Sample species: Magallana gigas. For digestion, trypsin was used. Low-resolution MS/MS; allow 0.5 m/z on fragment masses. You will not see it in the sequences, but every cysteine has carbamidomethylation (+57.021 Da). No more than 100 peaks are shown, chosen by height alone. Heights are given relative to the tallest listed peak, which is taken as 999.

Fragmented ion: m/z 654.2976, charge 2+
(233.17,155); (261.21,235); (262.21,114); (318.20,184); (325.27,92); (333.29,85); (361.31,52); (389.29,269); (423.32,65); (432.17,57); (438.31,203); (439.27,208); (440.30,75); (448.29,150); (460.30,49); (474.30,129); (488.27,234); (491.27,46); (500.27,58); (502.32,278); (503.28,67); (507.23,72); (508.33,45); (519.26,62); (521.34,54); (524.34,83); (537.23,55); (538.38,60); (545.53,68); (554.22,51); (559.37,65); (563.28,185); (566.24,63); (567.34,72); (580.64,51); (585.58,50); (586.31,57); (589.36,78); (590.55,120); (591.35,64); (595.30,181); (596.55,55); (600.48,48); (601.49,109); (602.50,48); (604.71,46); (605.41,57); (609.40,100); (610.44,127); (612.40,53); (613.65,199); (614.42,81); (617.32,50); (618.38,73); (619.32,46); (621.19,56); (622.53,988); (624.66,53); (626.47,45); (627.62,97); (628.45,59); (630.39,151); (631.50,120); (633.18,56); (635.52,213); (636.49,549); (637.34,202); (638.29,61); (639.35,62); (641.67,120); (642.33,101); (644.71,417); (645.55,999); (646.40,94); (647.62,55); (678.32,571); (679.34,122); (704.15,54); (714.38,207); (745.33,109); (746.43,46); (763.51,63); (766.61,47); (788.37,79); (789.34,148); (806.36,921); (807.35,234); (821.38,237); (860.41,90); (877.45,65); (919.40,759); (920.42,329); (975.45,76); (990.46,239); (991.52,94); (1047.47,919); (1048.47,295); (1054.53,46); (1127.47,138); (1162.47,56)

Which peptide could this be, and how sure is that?
1. M(ox)LGALQDDDASR - very strong

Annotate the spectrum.
233.17 (a2), 261.21 (b2), 262.21 (y2), 318.20 (b3), 333.29 (y3), 361.31 (a4), 389.29 (b4), 448.29 (y4), 460.30 (y8²⁺), 474.30 (a5), 502.32 (b5), 503.28 (b5 iso1), 524.34 (y10²⁺), 563.28 (y5), 612.40 (b6-H2O), 630.39 (b6), 645.55 (p-H2O²⁺), 678.32 (y6), 679.34 (y6 iso1), 745.33 (b7), 746.43 (b7 iso1), 788.37 (y7-H2O), 789.34 (y7-NH3), 806.36 (y7), 807.35 (y7 iso1), 860.41 (b8), 919.40 (y8), 920.42 (y8 iso1), 975.45 (b9), 990.46 (y9), 991.52 (y9 iso1), 1047.47 (y10), 1048.47 (y10 iso1)

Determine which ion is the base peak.
m/z 645.55 is p-H2O²⁺: the whole peptide after loss of water.

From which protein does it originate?
Talin-1 (A0A8W8NQ89), residues 579 to 590 (shared; other genes: 2).

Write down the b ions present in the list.
b2, b3, b4, b5, b6, b7, b8 and b9.

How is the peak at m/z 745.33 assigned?
The ion at m/z 745.33 is b7, corresponding to the first 7 residues (MLGALQD), charge 1+.